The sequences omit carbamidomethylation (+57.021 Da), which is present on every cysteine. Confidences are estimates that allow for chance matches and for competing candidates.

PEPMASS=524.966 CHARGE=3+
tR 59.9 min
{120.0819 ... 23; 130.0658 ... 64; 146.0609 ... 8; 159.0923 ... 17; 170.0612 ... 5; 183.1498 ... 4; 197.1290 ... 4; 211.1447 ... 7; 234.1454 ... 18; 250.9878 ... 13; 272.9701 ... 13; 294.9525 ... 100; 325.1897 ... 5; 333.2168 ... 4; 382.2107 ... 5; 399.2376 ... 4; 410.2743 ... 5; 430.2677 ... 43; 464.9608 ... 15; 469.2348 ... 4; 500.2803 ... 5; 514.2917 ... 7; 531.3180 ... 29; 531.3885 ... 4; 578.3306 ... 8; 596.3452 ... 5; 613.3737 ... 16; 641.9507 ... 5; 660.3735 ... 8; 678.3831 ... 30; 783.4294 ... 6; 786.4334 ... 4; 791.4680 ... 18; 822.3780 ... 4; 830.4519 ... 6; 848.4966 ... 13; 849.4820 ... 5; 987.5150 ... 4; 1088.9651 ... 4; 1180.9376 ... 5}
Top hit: IPLNGTWLFTPVSK
How sure: firm
PTMs: none
Formula: C76H117N17O19
Calculated mass: 1571.8712 Da
From protein: L-lactate dehydrogenase A-like 6B (LDHAL6B, Q9BYZ2)
Location: 36-49
Protein's organism: Homo sapiens
Observed mass: 1571.876 Da
Order not shown by the fragments: I1-P2, L3-T6, S13-K14
Identified fragments: 234.1454 [y2]; 333.2168 [y3]; 430.2677 [y4]; 531.3180 [y5]; 678.3831 [y6]; 791.4680 [y7]; 211.1447 [b2]; 596.3452 [b6]; 514.2917 [y5-NH3]; 660.3735 [y6-H2O]; 578.3306 [b6-H2O]; 183.1498 [a2]; 197.1290 [internal PV]; 325.1897 [internal PLN]; 382.2107 [internal PLNG]; 120.0819 [imm F]; 159.0923 [imm W]

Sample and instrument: Species sampled: Homo sapiens. Protease used: trypsin. Fragmentation mode: HCD.